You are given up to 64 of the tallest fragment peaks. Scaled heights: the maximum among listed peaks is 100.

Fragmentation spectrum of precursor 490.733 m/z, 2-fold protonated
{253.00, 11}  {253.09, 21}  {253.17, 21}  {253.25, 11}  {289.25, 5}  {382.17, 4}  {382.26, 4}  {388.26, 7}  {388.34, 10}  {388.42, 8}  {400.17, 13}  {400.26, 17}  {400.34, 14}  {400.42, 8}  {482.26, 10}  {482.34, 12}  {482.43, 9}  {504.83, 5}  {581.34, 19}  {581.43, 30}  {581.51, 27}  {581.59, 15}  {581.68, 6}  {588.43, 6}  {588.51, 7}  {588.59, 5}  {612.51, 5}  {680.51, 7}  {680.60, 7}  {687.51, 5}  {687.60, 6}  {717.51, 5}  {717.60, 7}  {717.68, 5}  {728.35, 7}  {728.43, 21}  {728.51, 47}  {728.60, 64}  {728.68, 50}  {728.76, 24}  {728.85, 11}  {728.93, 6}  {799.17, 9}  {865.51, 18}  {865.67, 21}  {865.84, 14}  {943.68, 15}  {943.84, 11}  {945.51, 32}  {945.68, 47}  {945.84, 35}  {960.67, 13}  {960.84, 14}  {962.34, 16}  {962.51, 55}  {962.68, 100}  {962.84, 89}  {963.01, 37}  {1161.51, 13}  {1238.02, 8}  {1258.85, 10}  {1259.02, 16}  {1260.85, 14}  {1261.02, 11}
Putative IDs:
  DHFVSGYR (confidence 65%)
  anything else (confidence 35%)
Neutral mass: 979.451 Da
Fragment ions:
253.09 → b2
382.26 → b3-H2O
400.26 → b3
482.34 → y4
581.43 → y5
728.60 → y6
865.67 → y7

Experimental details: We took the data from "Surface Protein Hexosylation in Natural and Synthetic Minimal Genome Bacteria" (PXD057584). The study covers Mycoplasmoides genitalium G37 and Mycoplasma mycoides subsp. capri str. GM12. The sample: strain: JCVI-Syn3A; material: membrane-enriched cell fraction; genotype: synthetic minimal genome; medium: SP4 medium with 3 mg/mL maltose; time: stationary phase; extract: trypsin/Lys-C digest, C18 cleanup. Proteolysis was carried out with trypsin. The mass spectrometer used for acquisition was LTQ Orbitrap Velos Pro. Fragment tolerance: 0.5 m/z.